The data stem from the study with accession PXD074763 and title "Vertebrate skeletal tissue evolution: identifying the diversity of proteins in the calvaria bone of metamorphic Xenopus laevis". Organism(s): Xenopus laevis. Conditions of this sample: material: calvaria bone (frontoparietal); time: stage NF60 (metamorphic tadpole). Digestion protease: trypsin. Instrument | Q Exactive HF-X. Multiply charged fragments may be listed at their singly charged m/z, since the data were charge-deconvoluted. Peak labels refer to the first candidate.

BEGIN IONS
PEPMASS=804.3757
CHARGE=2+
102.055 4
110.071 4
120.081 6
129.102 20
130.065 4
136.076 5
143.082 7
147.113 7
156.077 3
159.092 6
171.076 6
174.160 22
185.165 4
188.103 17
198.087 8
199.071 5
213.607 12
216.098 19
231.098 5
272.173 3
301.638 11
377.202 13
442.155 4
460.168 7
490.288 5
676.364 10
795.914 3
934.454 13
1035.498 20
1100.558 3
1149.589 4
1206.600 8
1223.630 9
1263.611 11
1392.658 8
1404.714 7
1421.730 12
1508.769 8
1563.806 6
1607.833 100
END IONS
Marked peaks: 129.102 y1-H2O; 1035.498 y8; 216.098 b2; 188.103 a2; 934.454 y7; 377.202 y3; 1263.611 y10; 676.364 y5; 198.087 b2-H2O; 1392.658 y11; 147.113 y1; 460.168 b4; 159.092 imm W; 199.071 b2-NH3; 490.288 y4; 102.055 imm E; 442.155 b4-H2O
Best candidate: NTEDLTEEWLTEK
Confidence in the match: 99%
Chemical formula: C69H106N16O28 | Monoisotopic mass: 1606.7362 Da | Explained intensity: 41% | Bonds covered: 9 of 12 | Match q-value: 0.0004